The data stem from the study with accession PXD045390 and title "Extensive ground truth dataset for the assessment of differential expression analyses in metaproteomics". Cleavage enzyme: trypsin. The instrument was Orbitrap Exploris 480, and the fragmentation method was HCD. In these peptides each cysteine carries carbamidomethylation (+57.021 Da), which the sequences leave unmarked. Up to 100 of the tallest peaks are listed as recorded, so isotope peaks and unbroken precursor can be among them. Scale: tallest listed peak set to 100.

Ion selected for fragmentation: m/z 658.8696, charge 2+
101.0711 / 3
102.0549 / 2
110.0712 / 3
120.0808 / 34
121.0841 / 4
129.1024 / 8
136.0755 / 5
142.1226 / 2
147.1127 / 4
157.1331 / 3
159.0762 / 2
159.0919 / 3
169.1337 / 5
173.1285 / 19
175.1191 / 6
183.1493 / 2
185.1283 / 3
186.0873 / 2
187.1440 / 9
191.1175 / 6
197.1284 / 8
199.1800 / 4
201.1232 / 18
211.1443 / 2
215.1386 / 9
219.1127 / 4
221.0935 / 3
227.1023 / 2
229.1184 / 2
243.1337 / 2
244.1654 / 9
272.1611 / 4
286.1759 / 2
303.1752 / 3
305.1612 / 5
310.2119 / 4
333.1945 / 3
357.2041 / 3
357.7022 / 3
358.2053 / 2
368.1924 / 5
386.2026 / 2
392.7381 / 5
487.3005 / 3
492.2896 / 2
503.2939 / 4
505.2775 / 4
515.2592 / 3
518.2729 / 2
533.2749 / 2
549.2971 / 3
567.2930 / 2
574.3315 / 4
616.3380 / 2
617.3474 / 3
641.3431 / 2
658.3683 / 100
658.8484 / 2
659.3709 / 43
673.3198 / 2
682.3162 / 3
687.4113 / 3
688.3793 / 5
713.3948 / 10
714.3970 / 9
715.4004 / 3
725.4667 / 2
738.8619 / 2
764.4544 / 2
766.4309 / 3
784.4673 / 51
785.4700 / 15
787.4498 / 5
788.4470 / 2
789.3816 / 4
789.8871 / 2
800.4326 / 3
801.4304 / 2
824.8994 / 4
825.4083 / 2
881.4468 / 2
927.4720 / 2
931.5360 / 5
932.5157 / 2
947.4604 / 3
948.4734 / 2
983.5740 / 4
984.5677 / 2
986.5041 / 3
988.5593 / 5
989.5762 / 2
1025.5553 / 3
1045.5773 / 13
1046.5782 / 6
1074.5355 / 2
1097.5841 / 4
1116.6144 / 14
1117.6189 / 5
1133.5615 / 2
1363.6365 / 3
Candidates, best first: {"SLAGGFPLAAVTGR": "high, 99%"}
Mods: none; Monoisotopic mass: 1315.7248 Da; Error: -0.1 ppm; Share of listed intensity explained: 41%; Bonds covered: 9 of 13; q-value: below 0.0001; Observed mass: 1315.725 Da
Explained peaks: 175.12 = y1+, 503.29 = y5+, 574.33 = y6+, 687.41 = y7+, 784.47 = y8+, 392.74 = y8++, 931.54 = y9+, 988.56 = y10+, 1045.58 = y11+, 1116.61 = y12+, 201.12 = b2+, 272.16 = b3+, 386.20 = b5+, 533.27 = b6+, 368.19 = b5-H2O+, 515.26 = b6-H2O+, 173.13 = a2+, 244.17 = a3+, 505.28 = a6+, 157.13 = int. LA-CO, 159.08 = int. TG, 183.15 = int. PL-CO, 185.13 = int. LA, 186.09 = int. AGG, 211.14 = int. PL, 120.08 = imm. F, 121.08 = imm. F 13C, 785.47 = y8+ 13C, 1046.58 = y11+ 13C, 1117.62 = y12+ 13C
Likely interfering peptide: IGAVHSVVFGGFSPEALAGR (3+, m/z 657.68): 303.18 = y3+, 487.30 = y5+, 616.34 = y6+, 713.39 = y7+